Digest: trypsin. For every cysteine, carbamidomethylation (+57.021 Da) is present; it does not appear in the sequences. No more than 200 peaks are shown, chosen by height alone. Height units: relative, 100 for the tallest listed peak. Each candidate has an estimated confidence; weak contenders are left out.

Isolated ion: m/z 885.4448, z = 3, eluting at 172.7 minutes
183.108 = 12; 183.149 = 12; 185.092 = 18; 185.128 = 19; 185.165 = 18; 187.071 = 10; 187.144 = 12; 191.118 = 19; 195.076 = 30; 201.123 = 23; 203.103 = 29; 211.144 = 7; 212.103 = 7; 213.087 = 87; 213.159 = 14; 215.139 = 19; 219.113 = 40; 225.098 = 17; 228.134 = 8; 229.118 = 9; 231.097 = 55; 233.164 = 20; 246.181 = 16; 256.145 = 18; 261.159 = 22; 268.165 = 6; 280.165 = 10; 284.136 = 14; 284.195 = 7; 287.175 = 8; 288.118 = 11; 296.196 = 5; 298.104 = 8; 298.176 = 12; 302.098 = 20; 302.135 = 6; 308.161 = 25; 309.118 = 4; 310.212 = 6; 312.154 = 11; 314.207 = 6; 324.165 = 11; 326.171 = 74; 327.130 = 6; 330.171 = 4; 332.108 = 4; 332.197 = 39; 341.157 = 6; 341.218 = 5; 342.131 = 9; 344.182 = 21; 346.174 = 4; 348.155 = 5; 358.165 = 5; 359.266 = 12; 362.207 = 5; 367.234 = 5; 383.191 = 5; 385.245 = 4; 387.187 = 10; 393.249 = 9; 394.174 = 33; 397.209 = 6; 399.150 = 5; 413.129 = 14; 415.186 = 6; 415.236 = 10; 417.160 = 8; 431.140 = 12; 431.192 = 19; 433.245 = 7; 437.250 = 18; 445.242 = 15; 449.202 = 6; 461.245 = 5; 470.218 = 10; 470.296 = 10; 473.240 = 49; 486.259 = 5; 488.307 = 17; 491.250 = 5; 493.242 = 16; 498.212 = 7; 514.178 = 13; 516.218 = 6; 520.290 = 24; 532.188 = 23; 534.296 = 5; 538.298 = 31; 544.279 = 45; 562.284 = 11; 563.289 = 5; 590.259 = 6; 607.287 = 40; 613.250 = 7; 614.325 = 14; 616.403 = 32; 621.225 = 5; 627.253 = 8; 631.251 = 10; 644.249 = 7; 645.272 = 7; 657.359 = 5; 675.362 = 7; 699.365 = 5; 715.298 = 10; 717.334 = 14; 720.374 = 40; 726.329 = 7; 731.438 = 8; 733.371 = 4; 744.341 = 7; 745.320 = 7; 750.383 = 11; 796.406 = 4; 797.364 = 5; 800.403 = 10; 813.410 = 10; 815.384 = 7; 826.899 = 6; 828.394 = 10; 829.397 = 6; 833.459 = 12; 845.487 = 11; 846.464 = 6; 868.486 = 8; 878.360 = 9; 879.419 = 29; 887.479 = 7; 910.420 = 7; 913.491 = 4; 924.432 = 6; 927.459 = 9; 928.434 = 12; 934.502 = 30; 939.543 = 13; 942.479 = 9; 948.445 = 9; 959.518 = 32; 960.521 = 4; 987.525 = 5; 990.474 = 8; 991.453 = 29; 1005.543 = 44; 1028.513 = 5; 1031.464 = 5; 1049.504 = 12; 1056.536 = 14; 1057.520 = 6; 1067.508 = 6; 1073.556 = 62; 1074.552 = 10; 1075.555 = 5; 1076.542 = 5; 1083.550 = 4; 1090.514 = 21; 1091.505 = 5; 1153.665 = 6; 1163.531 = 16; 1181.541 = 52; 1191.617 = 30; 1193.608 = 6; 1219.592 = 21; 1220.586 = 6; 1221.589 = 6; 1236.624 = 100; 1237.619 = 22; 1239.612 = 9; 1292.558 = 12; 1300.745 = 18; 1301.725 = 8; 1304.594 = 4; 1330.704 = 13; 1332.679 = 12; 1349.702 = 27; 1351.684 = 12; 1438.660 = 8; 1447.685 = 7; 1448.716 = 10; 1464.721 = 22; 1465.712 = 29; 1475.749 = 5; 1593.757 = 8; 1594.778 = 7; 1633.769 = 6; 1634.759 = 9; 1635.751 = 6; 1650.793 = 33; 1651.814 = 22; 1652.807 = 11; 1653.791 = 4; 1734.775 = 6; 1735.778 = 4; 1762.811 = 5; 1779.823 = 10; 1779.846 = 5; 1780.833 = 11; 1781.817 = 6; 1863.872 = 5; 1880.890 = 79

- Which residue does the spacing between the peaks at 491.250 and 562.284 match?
  Delta = 71.034; match: alanine (A) (residue mass 71.037).

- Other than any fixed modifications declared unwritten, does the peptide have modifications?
  No.

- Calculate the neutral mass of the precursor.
  It comes to 2653.313 Da, via (m/z − 1.00728) × 3.

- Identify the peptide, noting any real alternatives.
  ETIFAIVTEGEDIYNNNDKELVK - almost certain

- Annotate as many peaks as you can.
  203.103 is a2; 213.087 is b2-H2O; 231.097 is b2; 246.181 is y2; 284.195 is int AIV; 288.118 is int TEG; 296.196 is int IVT-H2O; 302.098 is int GED; 314.207 is int IVT; 326.171 is b3-H2O; 332.197 is int IFA; 344.182 is b3; 359.266 is y3; 362.207 is int TIF; 385.245 is int AIVT; 387.187 is int VTEG; 417.160 is int TEGE; 431.140 is int EGED; 433.245 is int TIFA; 470.296 is y4-H2O; 473.240 is b4-H2O; 488.307 is y4; 491.250 is b4; 544.279 is b5-H2O; 562.284 is b5; 563.289 is b5 M+1; 616.403 is y5; 657.359 is b6-H2O; 675.362 is b6; 731.438 is y6; 942.479 is y8-NH3; 959.518 is y8; 960.521 is y8 M+1; 990.474 is y17²⁺; 1056.536 is y9-NH3; 1073.556 is y9; 1074.552 is y9 M+1; 1075.555 is y9 M+2; 1219.592 is y10-NH3; 1220.586 is y10-NH3 M+1; 1221.589 is y10-NH3 M+2; 1236.624 is y10; 1237.619 is y10 M+1; 1332.679 is y11-NH3; 1349.702 is y11; 1447.685 is y12-NH3; 1464.721 is y12; 1465.712 is y12 M+1; 1593.757 is y13; 1633.769 is y14-NH3; 1634.759 is y14-NH3 M+1; 1635.751 is y14-NH3 M+2; 1650.793 is y14; 1762.811 is y15-NH3; 1779.823 is y15; 1780.833 is y15 M+1; 1863.872 is y16-NH3; 1880.890 is y16